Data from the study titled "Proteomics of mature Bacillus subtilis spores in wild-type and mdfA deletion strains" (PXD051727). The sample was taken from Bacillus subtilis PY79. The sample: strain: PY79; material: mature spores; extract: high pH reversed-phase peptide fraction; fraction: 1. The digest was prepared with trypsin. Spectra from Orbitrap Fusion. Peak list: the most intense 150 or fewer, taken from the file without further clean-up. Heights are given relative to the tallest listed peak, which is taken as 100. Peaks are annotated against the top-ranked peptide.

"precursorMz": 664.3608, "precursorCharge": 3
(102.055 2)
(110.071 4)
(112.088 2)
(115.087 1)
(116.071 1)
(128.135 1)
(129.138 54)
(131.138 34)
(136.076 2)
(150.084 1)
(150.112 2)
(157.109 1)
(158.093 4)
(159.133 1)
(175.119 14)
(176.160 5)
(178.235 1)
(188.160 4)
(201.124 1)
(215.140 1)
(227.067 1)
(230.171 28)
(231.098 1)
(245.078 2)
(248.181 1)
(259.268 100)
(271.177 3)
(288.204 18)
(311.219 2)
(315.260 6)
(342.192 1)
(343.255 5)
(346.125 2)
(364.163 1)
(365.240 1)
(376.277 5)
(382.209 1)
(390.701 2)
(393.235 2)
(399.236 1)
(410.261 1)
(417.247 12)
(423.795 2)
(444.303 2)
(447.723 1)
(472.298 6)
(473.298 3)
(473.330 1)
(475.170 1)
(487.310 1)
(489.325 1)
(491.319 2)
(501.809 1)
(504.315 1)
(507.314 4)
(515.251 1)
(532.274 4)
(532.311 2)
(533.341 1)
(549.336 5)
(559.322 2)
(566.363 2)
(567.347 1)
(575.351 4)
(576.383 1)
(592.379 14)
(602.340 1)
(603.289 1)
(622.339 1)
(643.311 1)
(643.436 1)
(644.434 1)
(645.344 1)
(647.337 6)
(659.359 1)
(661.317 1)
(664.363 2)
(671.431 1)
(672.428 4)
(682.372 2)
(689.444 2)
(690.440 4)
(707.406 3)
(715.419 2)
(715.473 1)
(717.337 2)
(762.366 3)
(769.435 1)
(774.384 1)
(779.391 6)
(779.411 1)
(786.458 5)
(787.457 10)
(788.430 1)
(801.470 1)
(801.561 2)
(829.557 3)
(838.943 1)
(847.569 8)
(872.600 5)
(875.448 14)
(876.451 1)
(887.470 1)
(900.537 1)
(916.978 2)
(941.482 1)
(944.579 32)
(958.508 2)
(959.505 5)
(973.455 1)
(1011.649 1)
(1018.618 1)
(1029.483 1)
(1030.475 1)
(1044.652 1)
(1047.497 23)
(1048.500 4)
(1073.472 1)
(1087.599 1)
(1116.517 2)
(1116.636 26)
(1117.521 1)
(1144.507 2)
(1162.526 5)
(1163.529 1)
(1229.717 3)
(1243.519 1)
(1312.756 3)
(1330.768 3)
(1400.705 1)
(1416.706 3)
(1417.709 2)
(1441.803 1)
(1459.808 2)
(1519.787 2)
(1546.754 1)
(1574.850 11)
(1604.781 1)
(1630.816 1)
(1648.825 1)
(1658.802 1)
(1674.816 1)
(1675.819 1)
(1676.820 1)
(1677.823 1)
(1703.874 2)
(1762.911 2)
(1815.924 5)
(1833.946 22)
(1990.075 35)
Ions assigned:
ion	m/z
y1	175.119
y2	288.204
y3	417.247
y4	532.274
y5	661.317
y6	762.366
y7	875.448
y9	1047.497
y10	1162.526
y11	1519.787
y12	1648.825
b1	343.255
b2	472.298
b3	829.557
b4	944.579
b6	1116.636
b7	1229.717
b8	1330.768
b9	1459.808
b11	1703.874
y1-H2O	157.109
y1-NH3	158.093
y2-NH3	271.177
y3-H2O	399.236
y4-NH3	515.251
y5-H2O	643.311
y8-NH3	973.455
y9-H2O	1029.483
y9-NH3	1030.475
y10-H2O	1144.507
y12-H2O	1630.816
b8-H2O	1312.756
b9-H2O	1441.803
b10-NH3^2+	779.411
a1	315.260
a2	444.303
a3	801.561
p^3+	664.363
internal-TED	346.125
internal-TEDE	475.170
internal-EK(tmt)N(deam)	602.340
internal-K(tmt)N(deam)GD	645.344
internal-EK(tmt)N(deam)G	659.359
imm E	102.055
imm R-NH3	112.088
tag ion	230.171
reporter	128.135
reporter	129.138
reporter	131.138
b2 isotope	473.298
y7 isotope	876.451
y9 isotope	1048.500
y10 isotope	1163.529
Ranking:
#1 (tmt)-LEK(tmt)N(deam)GDITEDELR (confidence 0.99)
Modified residues: a TMT 6/10/11-plex tag on the N-terminus, a TMT 6/10/11-plex tag on K3 and deamidation on N4 | Precursor mass error: -0.9 ppm | Share of listed intensity explained: 49% | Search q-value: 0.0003 | Observed mass: 1990.061 Da | Order not shown by the fragments: G5-D6